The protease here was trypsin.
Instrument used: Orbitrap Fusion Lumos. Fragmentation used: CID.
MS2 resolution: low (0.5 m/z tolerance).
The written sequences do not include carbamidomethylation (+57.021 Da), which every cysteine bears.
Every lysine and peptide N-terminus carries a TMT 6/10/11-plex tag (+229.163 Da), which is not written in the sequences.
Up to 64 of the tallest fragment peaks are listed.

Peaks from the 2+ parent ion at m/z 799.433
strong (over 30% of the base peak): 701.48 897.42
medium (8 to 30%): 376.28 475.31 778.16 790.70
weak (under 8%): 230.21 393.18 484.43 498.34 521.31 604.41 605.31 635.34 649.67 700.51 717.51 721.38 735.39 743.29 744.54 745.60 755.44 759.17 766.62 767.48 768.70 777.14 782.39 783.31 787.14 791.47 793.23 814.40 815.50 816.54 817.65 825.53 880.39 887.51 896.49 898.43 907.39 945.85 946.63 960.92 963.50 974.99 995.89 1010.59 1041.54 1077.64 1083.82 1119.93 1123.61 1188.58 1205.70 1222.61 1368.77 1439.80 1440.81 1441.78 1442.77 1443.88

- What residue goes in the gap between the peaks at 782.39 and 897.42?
  The gap amounts to 115.03; the matching residue is aspartate (D) at residue mass 115.03.

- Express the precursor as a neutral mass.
  1596.851 Da [(m/z − 1.00728) × 2].

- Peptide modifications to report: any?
  No, nothing to report.

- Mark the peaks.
  y_1 +K	376.28
y_2 +V	475.31
y_3 +E	604.41
y_4 +P	701.48
y_5 +D	816.54
y_7 +NF	1077.64
b_1 +Y	393.18
b_2 +Q	521.31
b_3 +N	635.34
b_4 +F	782.39
b_5 +D	897.42
b_7 +PE	1123.61
b_8 +V	1222.61
b_5-NH3	880.39
precursor-H2O^2+	790.70
b_4 isotope	783.31
y_5 isotope	817.65
b_5 isotope	898.43

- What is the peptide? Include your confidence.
  YQNFDPEVK - 0.99

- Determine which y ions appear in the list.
  y1, y2, y3, y4, y5 and y7.

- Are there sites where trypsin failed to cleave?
  Missed cleavages: none.